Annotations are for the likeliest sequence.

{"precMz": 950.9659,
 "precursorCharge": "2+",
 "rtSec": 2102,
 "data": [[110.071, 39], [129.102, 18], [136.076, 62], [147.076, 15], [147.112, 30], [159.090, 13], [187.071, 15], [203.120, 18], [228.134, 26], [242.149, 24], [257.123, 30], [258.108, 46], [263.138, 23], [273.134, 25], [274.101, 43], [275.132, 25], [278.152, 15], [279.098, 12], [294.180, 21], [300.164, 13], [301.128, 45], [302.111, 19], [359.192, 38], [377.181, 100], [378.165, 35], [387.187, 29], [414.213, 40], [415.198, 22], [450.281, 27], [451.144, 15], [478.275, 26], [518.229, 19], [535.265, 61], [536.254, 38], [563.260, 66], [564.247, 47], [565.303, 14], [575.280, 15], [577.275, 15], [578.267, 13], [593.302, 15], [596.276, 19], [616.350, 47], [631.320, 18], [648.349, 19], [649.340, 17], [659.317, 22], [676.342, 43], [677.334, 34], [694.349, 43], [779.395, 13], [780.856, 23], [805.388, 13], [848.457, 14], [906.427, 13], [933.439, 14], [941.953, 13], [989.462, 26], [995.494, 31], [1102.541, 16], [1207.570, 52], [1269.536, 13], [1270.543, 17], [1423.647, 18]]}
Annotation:
147.112: y(1)+ +K
294.180: y(2)+ +F
593.302: y(6)+
995.494: y(10)+
1423.647: y(14)+
780.856: y(15)++ +H
228.134: b(2)+ +LN
478.275: b(4)+ +LH
565.303: b(5)+ +S
694.349: b(6)+ +E
906.427: b(8)+ +PD
1207.570: b(11)+ +GPF
129.102: y(1)-H2O+
676.342: b(6)-H2O+
450.281: a(4)+
941.953: p-H2O++
110.071: imm(H)
Call: LNLHSEPDGPFTGNGAFK, 0.99
Modifications: none | Molecular formula: C85H125N23O27 | Calculated mass: 1899.9115 Da | Intensity explained: 26% | Bonds covered: 10 of 17 | Observed mass: 1899.917 Da | Residues the ladder does not order: L1-N2, P7-D8, G9-F11, G13-A16

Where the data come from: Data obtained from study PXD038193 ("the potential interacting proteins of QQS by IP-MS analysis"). The sample analysed here came from Arabidopsis thaliana. The sample: material: anthers; time: flower stage 12-15; genotype: QQS overexpression (35S:QQS-Flag); extract: anti-FLAG immunoprecipitation. Proteins were proteolysed with trypsin. Data were collected with HCD fragmentation on LTQ.